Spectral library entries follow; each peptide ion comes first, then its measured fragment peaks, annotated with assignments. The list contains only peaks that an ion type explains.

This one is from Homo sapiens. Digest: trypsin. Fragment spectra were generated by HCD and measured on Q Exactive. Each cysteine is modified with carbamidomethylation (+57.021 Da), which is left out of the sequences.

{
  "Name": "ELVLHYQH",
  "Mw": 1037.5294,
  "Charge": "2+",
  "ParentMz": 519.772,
  "Mz": [102.055,110.072,136.076,156.077,215.139,243.134,251.151,266.126,267.109,292.633,301.130,342.202,350.219,414.211,429.186,447.200,542.274,574.338,584.261,697.340,796.412],
  "RelativeIntensity": [8,100,7,85,88,44,26,6,24,21,9,7,23,15,7,23,8,8,32,10,6],
  "label": ["a1","imm H","imm Y","y1","a2","b2","int. LH","y2-H2O","y2-NH3","y4^2","int. HY","b3","int. VLH","int. LHY","y3-H2O","y3","int. LHYQ","b5-H2O","y4","y5","y6"]
}
Match probability: 99%